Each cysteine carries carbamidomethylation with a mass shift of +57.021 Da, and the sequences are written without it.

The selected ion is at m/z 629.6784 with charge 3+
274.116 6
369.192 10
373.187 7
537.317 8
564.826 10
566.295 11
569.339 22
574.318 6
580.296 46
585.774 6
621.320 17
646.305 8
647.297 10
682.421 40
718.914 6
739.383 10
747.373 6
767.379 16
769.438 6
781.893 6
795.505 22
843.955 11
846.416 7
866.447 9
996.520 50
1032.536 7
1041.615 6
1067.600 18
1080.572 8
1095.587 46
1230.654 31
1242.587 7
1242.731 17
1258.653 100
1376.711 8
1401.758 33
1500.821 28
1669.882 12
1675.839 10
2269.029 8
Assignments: y5 = 569.34; y6 +L = 682.42; y7 +I = 795.51; y9 +M(ox)V = 1041.62; y10^2+ +S = 564.83; y12 +CL = 1401.76; y13 +V = 1500.82; y14^2+ +W = 843.96; b5 = 646.31; b7 +LS = 846.42; y14-17 = 1669.88; b3-18 = 369.19; int(SWV) = 373.19
Sequence: LSWVCLSM(ox)VILTHALK - high, 99%
PTMs: oxidation on M8
Elemental formula: C86H143N21O22S2
Mass error: -1.3 ppm
Share of listed intensity explained: 31%
Bond coverage: 9 of 15
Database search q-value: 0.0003
Observed mass: 1886.013 Da

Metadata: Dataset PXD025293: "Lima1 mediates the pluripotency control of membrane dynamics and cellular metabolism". organism=Mus musculus. Recorded for this sample: treatment: proximity-dependent biotinylation of Lima1 interactors; extract: anti-biotin antibody enrichment of biotinylated peptides. Cleavage enzyme: trypsin. MS instrument: timsTOF Pro. Where isotope peaks gave a fragment's charge, it was converted to its singly charged m/z.